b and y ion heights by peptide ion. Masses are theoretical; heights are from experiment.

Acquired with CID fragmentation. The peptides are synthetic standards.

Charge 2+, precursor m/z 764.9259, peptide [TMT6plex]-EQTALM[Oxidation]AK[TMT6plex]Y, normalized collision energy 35
359.213:20% b1
487.271:20% b2
539.339:16% y2
585.823:2% y8(2+)
588.319:17% b3
610.376:44% y3
659.356:36% b4
674.389:100% b8(2+)
757.412:18% y4
772.440:19% b5
870.496:12% y5
919.476:12% b6
941.533:11% y6
990.513:10% b7
1042.580:13% y7
1170.639:14% y8

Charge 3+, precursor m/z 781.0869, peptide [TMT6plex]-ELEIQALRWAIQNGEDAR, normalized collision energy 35
246.156:12% y2
359.213:2% b1
361.183:1% y3
591.856:2% b8(2+)
601.339:5% b3
714.424:3% b4
720.414:4% b10(2+)
750.389:2% y13(2+)
840.985:5% b12(2+)
842.482:3% b5
870.961:4% y15(2+)
898.007:2% b13(2+)
902.433:2% y8
913.519:2% b6
935.482:3% y16(2+)
973.470:2% y9
991.039:8% b15(2+)
992.024:4% y17(2+)
1026.603:3% b7
1048.552:100% b16(2+)
1084.071:5% b17(2+)
1159.549:3% y10
1182.704:1% b8
1552.905:1% b11

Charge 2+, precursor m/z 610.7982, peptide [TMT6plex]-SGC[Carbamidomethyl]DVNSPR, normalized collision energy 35
175.119:1% y1
272.172:7% y2
317.202:4% b1
359.204:4% y3
374.224:1% b2
473.247:3% y4
534.254:3% b3
572.315:100% y5
649.281:96% b4
687.342:4% y6
748.350:9% b5
847.373:2% y7
862.393:17% b6
904.394:9% y8
949.425:19% b7
1046.477:6% b8

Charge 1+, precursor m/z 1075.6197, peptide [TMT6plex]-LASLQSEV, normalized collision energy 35
343.254:11% b1
414.291:20% b2
501.323:33% b3
614.407:37% b4
742.466:81% b5
829.498:41% b6
958.541:100% b7

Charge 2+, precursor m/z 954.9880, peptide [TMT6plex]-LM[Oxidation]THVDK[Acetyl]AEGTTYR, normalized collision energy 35
338.182:2% y2
343.254:10% b1
439.230:3% y3
490.290:3% b2
540.278:1% y4
556.802:2% b7(2+)
591.337:4% b3
592.321:4% b8(2+)
597.299:36% y5
656.842:3% b9(2+)
659.823:3% y11(2+)
710.347:2% y12(2+)
726.342:10% y6
728.396:10% b4
735.877:4% b11(2+)
783.865:4% y13(2+)
786.400:5% b12(2+)
797.379:11% y7
827.465:13% b5
867.932:3% b13(2+)
942.492:45% b6
967.484:100% y8
1082.511:20% y9
1112.597:6% b7
1181.580:17% y10
1183.634:5% b8
1312.677:16% b9
1318.639:14% y11
1369.698:2% b10
1419.686:13% y12
1566.722:7% y13
1734.857:4% b13

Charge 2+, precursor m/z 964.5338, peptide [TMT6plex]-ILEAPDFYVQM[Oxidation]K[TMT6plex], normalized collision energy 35
343.254:24% b1
376.276:8% y1
456.338:27% b2
523.311:5% y2
585.381:95% b3
588.302:2% y7(2+)
636.828:2% y8(2+)
651.370:14% y3
656.418:100% b4
672.347:2% y9(2+)
750.438:8% y4
753.471:2% b5
793.410:2% y11(2+)
868.498:59% b6
913.501:9% y5
1015.566:10% b7
1060.570:41% y6
1175.597:3% y7
1178.630:15% b8
1272.650:85% y8
1277.698:17% b9
1343.687:44% y9
1405.756:12% b10
1472.729:17% y10
1552.792:3% b11
1585.813:26% y11

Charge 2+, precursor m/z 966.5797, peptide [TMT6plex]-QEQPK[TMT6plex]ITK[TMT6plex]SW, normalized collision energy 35
358.229:20% b1
487.271:44% b2
535.324:2% b5(2+)
591.866:4% b6(2+)
610.892:2% y6(2+)
615.330:55% b3
642.390:8% b7(2+)
649.387:17% y3
659.418:31% y7(2+)
712.383:4% b4
723.448:24% y8(2+)
750.435:36% y4
787.969:16% y9(2+)
821.019:92% b8(2+)
863.519:22% y5
864.535:79% b9(2+)
1069.641:22% b5
1182.725:27% b6
1220.777:8% y6
1283.772:14% b7
1317.829:100% y7
1445.888:27% y8
1574.931:19% y9

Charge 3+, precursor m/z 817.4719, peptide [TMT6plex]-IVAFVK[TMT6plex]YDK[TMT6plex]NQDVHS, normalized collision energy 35
342.177:6% y3
343.254:20% b1
350.156:4% y6(2+)
442.323:8% b2
457.204:6% y4
513.360:8% b3
528.785:10% y7(2+)
558.881:12% b6(2+)
585.263:4% y5
586.299:4% y8(2+)
640.413:12% b7(2+)
660.428:14% b4
667.831:10% y9(2+)
697.926:100% b8(2+)
699.306:18% y6
759.497:16% b5
846.459:4% y10(2+)
876.555:8% b9(2+)
895.994:4% y11(2+)
933.576:14% b10(2+)
969.528:10% y12(2+)
997.606:6% b11(2+)
1005.046:8% y13(2+)
1054.581:76% y14(2+)
1056.564:31% y7
1104.653:35% b13(2+)
1116.755:4% b6
1171.590:4% y8
1173.183:4% b14(2+)
1334.654:6% y9
1394.845:8% b8

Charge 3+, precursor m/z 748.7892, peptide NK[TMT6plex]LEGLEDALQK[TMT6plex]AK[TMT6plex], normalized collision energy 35
357.721:2% b4(2+)
376.276:22% y1
386.232:2% b5(2+)
402.789:5% y3(2+)
447.313:17% y2
466.818:12% y4(2+)
472.308:4% b2
507.295:2% b7(2+)
523.360:11% y5(2+)
558.879:100% y6(2+)
564.809:2% b8(2+)
585.392:7% b3
600.327:5% b9(2+)
616.392:25% y7(2+)
656.869:3% b10(2+)
680.914:6% y8(2+)
714.435:10% b4
720.898:18% b11(2+)
737.456:7% y9(2+)
765.966:25% y10(2+)
771.456:8% b5
804.571:14% y3
830.488:19% y11(2+)
884.540:9% b6
887.030:12% y12(2+)
899.527:21% b12(2+)
932.629:8% y4
935.046:24% b13(2+)
1013.583:8% b7
1045.713:56% y5
1065.659:1% y13(2+)
1116.750:5% y6
1128.610:23% b8
1199.647:3% b9
1231.777:3% y7
1312.731:3% b10
1440.790:2% b11

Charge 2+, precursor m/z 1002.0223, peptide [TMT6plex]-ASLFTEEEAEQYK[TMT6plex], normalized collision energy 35
301.207:16% b1
376.276:47% y1
388.239:55% b2
501.323:63% b3
539.339:70% y2
648.392:84% b4
667.398:84% y3
749.440:43% b5
751.864:1% y10(2+)
796.440:53% y4
851.922:4% y12(2+)
867.477:100% y5
878.482:89% b6
1007.525:32% b7
1125.562:76% y7
1136.567:89% b8
1207.604:46% b9
1254.605:56% y8
1336.647:75% b10
1355.653:95% y9
1464.706:45% b11
1502.721:71% y10
1615.805:23% y11
1627.769:29% b12
1702.837:34% y12

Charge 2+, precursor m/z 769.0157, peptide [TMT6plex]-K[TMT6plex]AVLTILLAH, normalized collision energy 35
227.114:3% y2
340.198:4% y3
453.282:3% y4
475.805:1% y9(2+)
486.336:7% b5(2+)
542.878:33% b6(2+)
566.366:4% y5
587.428:3% b1
599.420:100% b7(2+)
655.962:95% b8(2+)
658.465:3% b2
667.414:3% y6
691.481:74% b9(2+)
757.534:2% b3
870.618:3% b4
950.603:1% y9
971.665:3% b5
1084.749:6% b6
1197.833:16% b7
1310.918:17% b8
1381.955:30% b9